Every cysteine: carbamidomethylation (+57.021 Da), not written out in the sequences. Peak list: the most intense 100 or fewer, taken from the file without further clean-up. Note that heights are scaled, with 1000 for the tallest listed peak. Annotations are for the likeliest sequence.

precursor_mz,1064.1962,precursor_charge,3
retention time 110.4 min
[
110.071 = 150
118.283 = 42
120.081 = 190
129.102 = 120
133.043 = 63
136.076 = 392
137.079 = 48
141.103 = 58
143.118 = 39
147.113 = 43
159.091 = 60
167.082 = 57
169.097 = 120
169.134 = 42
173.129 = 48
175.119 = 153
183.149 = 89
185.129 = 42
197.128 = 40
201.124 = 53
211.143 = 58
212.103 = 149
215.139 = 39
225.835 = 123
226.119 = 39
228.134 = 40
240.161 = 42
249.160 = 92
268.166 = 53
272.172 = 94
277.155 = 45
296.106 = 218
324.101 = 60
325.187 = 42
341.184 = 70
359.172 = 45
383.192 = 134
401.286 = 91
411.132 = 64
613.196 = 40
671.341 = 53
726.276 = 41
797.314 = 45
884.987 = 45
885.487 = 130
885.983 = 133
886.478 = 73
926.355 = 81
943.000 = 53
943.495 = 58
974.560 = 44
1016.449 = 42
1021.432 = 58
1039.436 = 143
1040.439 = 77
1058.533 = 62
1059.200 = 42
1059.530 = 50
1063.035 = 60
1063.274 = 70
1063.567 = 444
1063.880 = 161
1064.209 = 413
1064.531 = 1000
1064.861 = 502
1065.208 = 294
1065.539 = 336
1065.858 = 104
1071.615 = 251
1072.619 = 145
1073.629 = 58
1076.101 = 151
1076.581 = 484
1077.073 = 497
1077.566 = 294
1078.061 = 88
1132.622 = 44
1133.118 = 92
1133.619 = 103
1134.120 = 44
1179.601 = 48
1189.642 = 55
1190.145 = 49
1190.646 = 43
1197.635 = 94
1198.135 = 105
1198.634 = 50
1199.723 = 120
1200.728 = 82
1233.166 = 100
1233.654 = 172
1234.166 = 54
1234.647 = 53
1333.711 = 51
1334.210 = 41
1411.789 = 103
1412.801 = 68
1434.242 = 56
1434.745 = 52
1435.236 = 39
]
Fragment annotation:
175.119  y1
401.286  y3
974.560  y8
1071.615  y9
1199.723  y10
1411.789  y12
885.487  y15++
943.000  y16++
1076.581  y19++
1133.118  y20++
1197.635  y21++
1233.166  y22++
1434.242  y26++
324.101  b2
411.132  b3
613.196  b5
726.276  b6
797.314  b7
926.355  b8
1039.436  b9
1021.432  b9-H2O
133.043  a1
296.106  a2
141.103  int(PA-CO)
169.097  int(PA)
173.129  int(SL-CO)
183.149  int(IP-CO)
185.129  int(LA)
197.128  int(LT-H2O)
201.124  int(SL)
211.143  int(IP)
212.103  int(PN)
215.139  int(LT)
268.166  int(PAV)
341.184  int(PN(+0.98)K)
359.172  int(PNF)
383.192  int(PAVD)
671.341  int(PPLTFD)
120.081  immonium F
136.076  immonium Y
137.079  immonium Y isotope
885.983  y15++ isotope
886.478  y15++ 2nd isotope
943.495  y16++ isotope
1040.439  b9 isotope
1072.619  y9 isotope
1073.629  y9 2nd isotope
1133.619  y20++ isotope
1134.120  y20++ 2nd isotope
1198.135  y21++ isotope
1198.634  y21++ 2nd isotope
1200.728  y10 isotope
1412.801  y12 isotope
1434.745  y26++ isotope
1435.236  y26++ 2nd isotope
First choice: CYSDSLAEIPAVDPNFPN(+0.98)KPPLTFDIIR - 95%
PTMs: deamidation on N18 | Mass error: -0.8 ppm | Intensity explained: 46% | Bonds covered: 15 of 27 | Precursor neutral mass: 3189.567 Da | Order not shown by the fragments: C1-Y2, D4-S5, P10-V12, P14-F16, P17-N18, P21-D25

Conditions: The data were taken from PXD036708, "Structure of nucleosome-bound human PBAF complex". The sample comes from Homo sapiens. Experimental condition: strain: Expi293F; material: purified recombinant PBAF complex bound to acetylated nucleosome; treatment: DSS cross-linking with ADP-BeF3. Enzyme: trypsin. Fragment spectra were generated by HCD and measured on Q Exactive.